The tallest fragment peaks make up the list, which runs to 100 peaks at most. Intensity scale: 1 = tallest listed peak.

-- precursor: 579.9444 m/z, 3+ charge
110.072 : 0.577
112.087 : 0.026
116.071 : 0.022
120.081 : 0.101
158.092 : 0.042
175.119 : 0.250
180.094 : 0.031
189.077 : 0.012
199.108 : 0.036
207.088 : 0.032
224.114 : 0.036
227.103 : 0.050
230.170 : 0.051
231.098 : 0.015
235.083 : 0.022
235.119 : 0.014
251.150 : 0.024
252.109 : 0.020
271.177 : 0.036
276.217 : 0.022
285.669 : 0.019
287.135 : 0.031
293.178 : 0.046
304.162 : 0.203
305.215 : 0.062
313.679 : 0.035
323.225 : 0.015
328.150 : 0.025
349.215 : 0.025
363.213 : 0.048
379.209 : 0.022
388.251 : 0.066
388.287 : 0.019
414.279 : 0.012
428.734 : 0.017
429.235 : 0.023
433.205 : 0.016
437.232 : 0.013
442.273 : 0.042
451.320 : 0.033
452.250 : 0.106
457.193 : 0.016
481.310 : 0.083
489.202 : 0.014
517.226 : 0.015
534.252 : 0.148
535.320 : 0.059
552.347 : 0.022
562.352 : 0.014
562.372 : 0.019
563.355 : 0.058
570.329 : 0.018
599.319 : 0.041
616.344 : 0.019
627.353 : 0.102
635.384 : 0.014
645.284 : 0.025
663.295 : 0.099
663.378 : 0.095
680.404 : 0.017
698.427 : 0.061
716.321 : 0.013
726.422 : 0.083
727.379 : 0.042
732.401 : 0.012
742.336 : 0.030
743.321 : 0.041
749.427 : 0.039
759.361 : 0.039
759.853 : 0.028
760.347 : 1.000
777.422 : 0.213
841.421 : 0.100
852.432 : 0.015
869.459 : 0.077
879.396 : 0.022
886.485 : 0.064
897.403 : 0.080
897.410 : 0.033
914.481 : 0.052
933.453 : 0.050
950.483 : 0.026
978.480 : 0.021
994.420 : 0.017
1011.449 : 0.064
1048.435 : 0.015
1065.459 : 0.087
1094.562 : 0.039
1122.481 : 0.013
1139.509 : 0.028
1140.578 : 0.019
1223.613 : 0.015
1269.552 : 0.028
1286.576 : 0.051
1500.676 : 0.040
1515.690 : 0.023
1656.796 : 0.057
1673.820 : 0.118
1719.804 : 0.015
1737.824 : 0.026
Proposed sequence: (tmtpro)-M(ox)FQNHPETQ(deam)ER (99%)
PTMs: a TMTpro tag on the N-terminus, oxidation on M1 and deamidation on Q9 | Chemical formula: C67[13C]7H113N19[15N]2O25S | Calculated monoisotopic mass: 1736.8113 Da | Error: +0.1 ppm | Explained intensity: 67% | Cleavages seen: 10 of 10 | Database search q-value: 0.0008 | Protein: Myoglobin (MB, A0A9F2N9H4) | Protein positions: 33-43 | Protein's organism: Python bivittatus | Order taken from the database: none
Assigned peaks: 175.119 (y1 +R) | 304.162 (y2 +E) | 433.205 (y3 +Q(deam)) | 534.252 (y4 +T) | 663.295 (y5 +E) | 760.347 (y6 +P) | 897.403 (y7 +H) | 1011.449 (y8 +N) | 1139.509 (y9 +Q) | 1286.576 (y10 +F) | 452.250 (b1 +(tmtpro)-M(ox)) | 599.319 (b2 +F) | 727.379 (b3 +Q) | 841.421 (b4 +N) | 978.480 (b5 +H) | 158.092 (y1-NH3) | 287.135 (y2-NH3) | 517.226 (y4-NH3) | 645.284 (y5-H2O) | 742.336 (y6-H2O) | 743.321 (y6-NH3) | 879.396 (y7-H2O) | 994.420 (y8-NH3) | 1122.481 (y9-NH3) | 1269.552 (y10-NH3) | 535.320 (b2-CH4SO) | 663.378 (b3-CH4SO) | 777.422 (b4-CH4SO) | 914.481 (b5-CH4SO) | 1140.578 (b7-CH4SO) | 950.483 (a5) | 1737.824 (parent) | 199.108 (internal-PE-CO) | 224.114 (internal-NH-CO) | 227.103 (internal-PE) | 231.098 (internal-ET) | 235.119 (internal-HP) | 252.109 (internal-NH) | 328.150 (internal-PET) | 457.193 (internal-PETQ(deam)) | 110.072 (immonium H) | 112.087 (immonium R-NH3) | 120.081 (immonium F) | 305.215 (tag ion)

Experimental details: The sample comes from Python bivittatus. The sample: material: heart ventricle tissue; mixed: pooled feeding timepoints (TMT multiplex). The digesting enzyme was trypsin. Acquisition instrument: Q Exactive HF-X. These are deconvoluted peaks, so an ion of higher charge, the precursor included, can appear at its 1+ m/z.